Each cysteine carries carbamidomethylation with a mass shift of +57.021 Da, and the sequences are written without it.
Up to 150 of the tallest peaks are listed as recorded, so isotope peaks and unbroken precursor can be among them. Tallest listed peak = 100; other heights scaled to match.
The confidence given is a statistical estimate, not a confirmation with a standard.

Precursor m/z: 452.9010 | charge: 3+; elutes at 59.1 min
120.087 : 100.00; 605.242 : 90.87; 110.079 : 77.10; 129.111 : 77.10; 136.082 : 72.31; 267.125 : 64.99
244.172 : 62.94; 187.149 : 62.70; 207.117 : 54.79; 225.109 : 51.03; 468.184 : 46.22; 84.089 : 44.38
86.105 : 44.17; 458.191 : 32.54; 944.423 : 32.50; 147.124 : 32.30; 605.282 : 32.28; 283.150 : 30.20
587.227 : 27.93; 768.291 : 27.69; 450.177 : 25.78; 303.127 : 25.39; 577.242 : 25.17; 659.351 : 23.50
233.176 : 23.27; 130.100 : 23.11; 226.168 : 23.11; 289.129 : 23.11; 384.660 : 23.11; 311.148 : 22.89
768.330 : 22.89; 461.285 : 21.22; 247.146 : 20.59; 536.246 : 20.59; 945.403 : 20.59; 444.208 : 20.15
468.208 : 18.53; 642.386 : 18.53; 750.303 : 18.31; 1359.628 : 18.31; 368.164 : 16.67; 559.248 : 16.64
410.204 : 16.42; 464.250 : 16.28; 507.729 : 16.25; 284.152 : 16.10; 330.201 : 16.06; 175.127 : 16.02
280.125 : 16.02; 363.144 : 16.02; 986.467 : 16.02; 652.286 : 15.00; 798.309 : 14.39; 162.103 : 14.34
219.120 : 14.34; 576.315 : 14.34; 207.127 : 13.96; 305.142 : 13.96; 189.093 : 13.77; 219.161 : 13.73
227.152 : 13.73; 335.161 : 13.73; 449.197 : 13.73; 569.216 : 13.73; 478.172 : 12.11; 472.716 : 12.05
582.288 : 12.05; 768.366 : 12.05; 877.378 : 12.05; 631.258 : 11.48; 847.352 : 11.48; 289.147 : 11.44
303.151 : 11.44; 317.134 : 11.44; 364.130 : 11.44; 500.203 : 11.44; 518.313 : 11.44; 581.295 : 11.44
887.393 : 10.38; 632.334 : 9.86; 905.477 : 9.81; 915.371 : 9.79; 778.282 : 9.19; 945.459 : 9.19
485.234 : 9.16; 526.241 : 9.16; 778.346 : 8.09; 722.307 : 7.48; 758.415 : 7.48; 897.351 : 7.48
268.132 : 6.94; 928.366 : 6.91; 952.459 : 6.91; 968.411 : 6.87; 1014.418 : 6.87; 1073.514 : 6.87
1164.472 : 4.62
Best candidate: HSQDHYFVVPK [fair, 75%]
Measured neutral mass: 1355.681 Da
Fragment ions: 303.127 b5 2+, 384.660 b6 2+, 450.177 b4-H2O, 458.191 b7 2+, 468.184 b4, 507.729 b8 2+, 587.227 b5-H2O, 605.242 b5, 750.303 b6-H2O, 897.351 b7-H2O, 915.371 b7

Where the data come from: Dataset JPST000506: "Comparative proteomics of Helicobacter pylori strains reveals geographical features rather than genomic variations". Recorded for this sample: organism: Helicobacter pylori. Proteins were cut into peptides with trypsin.